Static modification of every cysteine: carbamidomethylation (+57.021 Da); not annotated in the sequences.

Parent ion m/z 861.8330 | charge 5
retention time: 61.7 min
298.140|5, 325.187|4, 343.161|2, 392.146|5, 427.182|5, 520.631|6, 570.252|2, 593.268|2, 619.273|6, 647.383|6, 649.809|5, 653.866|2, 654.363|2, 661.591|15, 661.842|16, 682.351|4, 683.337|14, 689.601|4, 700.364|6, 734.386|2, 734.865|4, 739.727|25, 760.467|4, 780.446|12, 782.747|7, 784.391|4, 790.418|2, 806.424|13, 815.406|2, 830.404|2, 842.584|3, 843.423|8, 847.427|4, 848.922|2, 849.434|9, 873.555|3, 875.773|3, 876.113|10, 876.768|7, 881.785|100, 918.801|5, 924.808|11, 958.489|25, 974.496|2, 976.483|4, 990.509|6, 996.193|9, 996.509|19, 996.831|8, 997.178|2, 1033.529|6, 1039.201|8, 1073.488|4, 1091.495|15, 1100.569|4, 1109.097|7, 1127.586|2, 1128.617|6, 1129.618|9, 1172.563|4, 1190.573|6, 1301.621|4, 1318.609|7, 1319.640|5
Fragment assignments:
298.140 internal-PEA
343.161 internal-DVQ
392.146 internal-FED
427.182 internal-EPEA
520.631 y14+++
570.252 b6-NH3
653.866 y12++
654.363 y12++ M+1
682.351 b7-H2O
683.337 b7-NH3
700.364 b7
739.727 y20+++
780.446 y14++
782.747 y21+++
806.424 y22+++
830.404 b8-NH3
847.427 b8
849.434 y23+++
881.785 y24+++
924.808 y25+++
958.489 y26+++
976.483 b9
996.193 y27+++
1073.488 b10-H2O
1091.495 b10
1100.569 y20-NH3++
1109.097 y20++
1172.563 b11-H2O
1190.573 b11
1301.621 b12-NH3
1318.609 b12
Top candidate: QGSSLNLFEDVQITEPEAEPESKSEPRPPISSPRAPQTR with an M+1 precursor [good, 90%]
Modifications: none; Chemical formula: C184H295N53O66; Calculated mass: 4303.1357 Da; Intensity explained: 63%; Protein: Rab11 family-interacting protein 1 (RAB11FIP1, Q6WKZ4); Organism: Homo sapiens; Observed mass: 4304.129 Da (M+1 peak); Residues whose order the peaks leave open: Q1-L7, P20-E25, P26-R27, P28-R39

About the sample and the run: Sample origin: Homo sapiens. Enzyme used for proteolysis: trypsin. Fragmentation was carried out by HCD.